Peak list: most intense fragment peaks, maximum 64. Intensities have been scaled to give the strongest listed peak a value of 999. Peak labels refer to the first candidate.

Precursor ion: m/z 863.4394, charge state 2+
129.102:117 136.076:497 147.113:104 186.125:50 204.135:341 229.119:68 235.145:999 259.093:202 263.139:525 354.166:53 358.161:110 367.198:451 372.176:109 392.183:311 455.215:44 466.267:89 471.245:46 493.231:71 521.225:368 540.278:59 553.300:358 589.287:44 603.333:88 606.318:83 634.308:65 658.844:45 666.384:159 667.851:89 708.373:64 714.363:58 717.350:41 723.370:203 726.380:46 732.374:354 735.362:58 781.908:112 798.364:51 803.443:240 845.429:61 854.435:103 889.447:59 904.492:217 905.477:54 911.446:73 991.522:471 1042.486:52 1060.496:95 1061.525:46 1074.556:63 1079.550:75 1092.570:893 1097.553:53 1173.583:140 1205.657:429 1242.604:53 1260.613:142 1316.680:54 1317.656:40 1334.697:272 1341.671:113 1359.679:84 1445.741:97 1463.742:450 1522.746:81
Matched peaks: y(1) +K 147.11, y(2) +G 204.14, y(3) +Y 367.20, y(4) +V 466.27, y(5) +S 553.30, y(6) +I 666.38, y(7) +H 803.44, y(8) +T 904.49, y(9) +S 991.52, y(10) +T 1092.57, y(11) +L 1205.66, y(11)^2 603.33, y(12) +E 1334.70, y(12)^2 667.85, y(13) +E 1463.74, y(13)^2 732.37, y(14)^2 +V 781.91, b(2) +YV 263.14, b(3) +E 392.18, b(4) +E 521.23, b(5) +L 634.31, b(6) +T 735.36, b(9) +STH 1060.50, b(10) +I 1173.58, b(11) +S 1260.61, b(12) +V 1359.68, b(13) +Y 1522.75, y(1)-H2O 129.10, y(2)-H2O 186.13, y(10)-H2O 1074.56, y(12)-H2O 1316.68, y(12)-H2O^2 658.84, y(13)-H2O 1445.74, y(13)-H2O^2 723.37, b(6)-H2O 717.35, b(9)-H2O 1042.49, b(11)-H2O 1242.60, b(12)-H2O 1341.67, a(2) 235.15, a(4) 493.23, a(5) 606.32, p-H2O^2 854.44, internal VE 229.12, internal EE 259.09, internal EEL-H2O 354.17, internal VEE 358.16, internal EEL 372.18, internal VEEL 471.25, Imm-Y 136.08
First choice: YVEELTSTHISVYGK - 99%
Elemental formula: C78H120N18O26 | Theoretical neutral mass: 1724.8621 Da | Intensity explained: 93% | Protein's organism: Methanococcus maripaludis | Precursor neutral mass: 1724.864 Da

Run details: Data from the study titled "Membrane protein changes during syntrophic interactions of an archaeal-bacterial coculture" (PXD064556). The study's record names Nitratidesulfovibrio vulgaris str. Hildenborough and Methanococcus maripaludis S2. Proteins were digested with trypsin. The instrument was Orbitrap Exploris 480, and the fragmentation method was HCD.